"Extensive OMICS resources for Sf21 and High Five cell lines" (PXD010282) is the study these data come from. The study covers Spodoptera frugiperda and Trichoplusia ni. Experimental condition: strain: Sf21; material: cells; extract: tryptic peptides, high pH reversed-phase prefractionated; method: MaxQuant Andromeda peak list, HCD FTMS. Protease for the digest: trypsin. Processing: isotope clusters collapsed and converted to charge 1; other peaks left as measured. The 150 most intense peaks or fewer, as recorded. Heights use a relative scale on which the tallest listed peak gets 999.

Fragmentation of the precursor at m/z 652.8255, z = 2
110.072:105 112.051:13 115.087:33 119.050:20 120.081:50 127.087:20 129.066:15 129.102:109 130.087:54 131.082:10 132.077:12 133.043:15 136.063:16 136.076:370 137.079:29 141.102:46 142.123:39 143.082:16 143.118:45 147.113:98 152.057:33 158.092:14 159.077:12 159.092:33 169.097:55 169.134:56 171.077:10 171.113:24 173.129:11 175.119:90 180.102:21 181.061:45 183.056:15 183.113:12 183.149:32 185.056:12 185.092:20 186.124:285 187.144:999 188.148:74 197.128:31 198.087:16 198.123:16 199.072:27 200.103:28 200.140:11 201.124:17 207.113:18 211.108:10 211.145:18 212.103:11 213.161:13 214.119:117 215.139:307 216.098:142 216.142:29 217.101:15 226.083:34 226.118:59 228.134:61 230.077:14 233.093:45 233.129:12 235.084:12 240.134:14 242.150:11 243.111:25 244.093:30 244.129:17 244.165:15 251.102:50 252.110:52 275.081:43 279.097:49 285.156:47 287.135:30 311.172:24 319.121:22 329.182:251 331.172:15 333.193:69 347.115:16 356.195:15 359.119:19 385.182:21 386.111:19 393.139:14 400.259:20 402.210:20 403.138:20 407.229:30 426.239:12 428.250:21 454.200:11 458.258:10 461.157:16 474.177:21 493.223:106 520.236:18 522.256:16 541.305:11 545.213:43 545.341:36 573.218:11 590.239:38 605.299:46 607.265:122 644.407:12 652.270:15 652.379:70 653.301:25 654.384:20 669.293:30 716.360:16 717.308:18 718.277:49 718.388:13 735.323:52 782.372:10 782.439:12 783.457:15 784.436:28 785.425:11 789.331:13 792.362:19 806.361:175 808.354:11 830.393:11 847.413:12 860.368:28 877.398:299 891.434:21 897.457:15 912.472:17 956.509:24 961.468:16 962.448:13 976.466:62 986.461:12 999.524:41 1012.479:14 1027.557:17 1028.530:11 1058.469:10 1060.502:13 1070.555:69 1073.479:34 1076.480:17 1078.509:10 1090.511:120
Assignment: TINVAAQNC[Carbamidomethyl]WK 0.99
Mods: carbamidomethylation on C9
Molecular formula: C56H89N17O17S
Calculated mass: 1303.6343 Da
Intensity explained: 58%
Bond coverage: 9 of 10
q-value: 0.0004
Measured neutral mass: 1303.636 Da
Residues whose order the peaks leave open: T1-I2
Interpreted peaks:
147.11  y1
333.19  y2
493.22  y3
607.27  y4
735.32  y5
806.36  y6
877.40  y7
976.47  y8
1090.51  y9
215.14  b2
329.18  b3
428.25  b4
129.10  y1-18
130.09  y1-17
590.24  y4-17
789.33  y6-17
860.37  y7-17
1073.48  y9-17
197.13  b2-18
311.17  b3-18
187.14  a2
400.26  a4
115.09  int AA-28
143.08  int AA
143.12  int VA-28
171.11  int VA
186.12  int NV-28
200.10  int AQ
200.14  int IN-28
214.12  int NV
228.13  int IN
242.15  int VAA
243.11  int QN
275.08  int NC[Carbamidomethyl]
285.16  int NVA
319.12  int C[Carbamidomethyl]W-28
347.12  int C[Carbamidomethyl]W
356.20  int NVAA
385.18  int AAQN
403.14  int QNC[Carbamidomethyl]
461.16  int NC[Carbamidomethyl]W
474.18  int AQNC[Carbamidomethyl]
133.04  imm C(cam)
159.09  imm W
188.15  a2 13C
216.14  b2 13C